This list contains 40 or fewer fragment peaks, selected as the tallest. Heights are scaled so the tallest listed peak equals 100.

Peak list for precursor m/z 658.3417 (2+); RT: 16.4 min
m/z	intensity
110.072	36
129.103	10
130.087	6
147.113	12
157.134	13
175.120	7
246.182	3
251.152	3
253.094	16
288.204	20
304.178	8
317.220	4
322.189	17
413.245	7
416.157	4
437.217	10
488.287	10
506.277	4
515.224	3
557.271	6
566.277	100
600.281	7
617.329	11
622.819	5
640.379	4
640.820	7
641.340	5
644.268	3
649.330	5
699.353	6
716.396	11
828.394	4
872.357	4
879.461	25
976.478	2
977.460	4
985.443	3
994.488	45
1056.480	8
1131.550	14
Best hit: AIHDYVEGNGLK (0.99)
Modified residues: none
Error: +9.1 ppm
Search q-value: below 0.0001
From protein: Glutamate--tRNA ligase (gltX, Q728Q1)
Taxon: Nitratidesulfovibrio vulgaris
Precursor neutral mass: 1314.669 Da
Identified fragments:
m/z 566.277: y10 2+
m/z 994.488: y9
m/z 110.072: imm. H
m/z 879.461: y8
m/z 322.189: b3
m/z 253.094: int(HD)
m/z 1131.550: y10
m/z 157.134: a2
m/z 147.113: y1
m/z 716.396: y7
m/z 617.329: y6
m/z 437.217: b4
m/z 488.287: y5
m/z 129.103: y1-H2O
m/z 304.178: b3-H2O
m/z 1056.480: b10
m/z 600.281: b5
m/z 699.353: b6
m/z 557.271: y10-H2O 2+
m/z 130.087: y1-NH3
m/z 649.330: parent-H2O 2+
m/z 622.819: y11 2+
m/z 828.394: b7
m/z 416.157: int(HDY)
m/z 317.220: y3
m/z 977.460: y9-NH3
m/z 515.224: int(HDYV)
m/z 251.152: int(IH)
m/z 976.478: y9-H2O

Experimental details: The study covers Nitratidesulfovibrio vulgaris str. Hildenborough and Methanococcus maripaludis S2. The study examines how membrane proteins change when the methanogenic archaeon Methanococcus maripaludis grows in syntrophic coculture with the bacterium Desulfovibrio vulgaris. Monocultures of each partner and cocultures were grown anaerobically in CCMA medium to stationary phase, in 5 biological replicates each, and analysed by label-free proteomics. Sample details: material: whole cells; medium: CCMA medium, anaerobic, 37 °C; time: stationary phase. The proteins were cleaved with trypsin. Spectra were recorded on Orbitrap Exploris 480 using HCD fragmentation.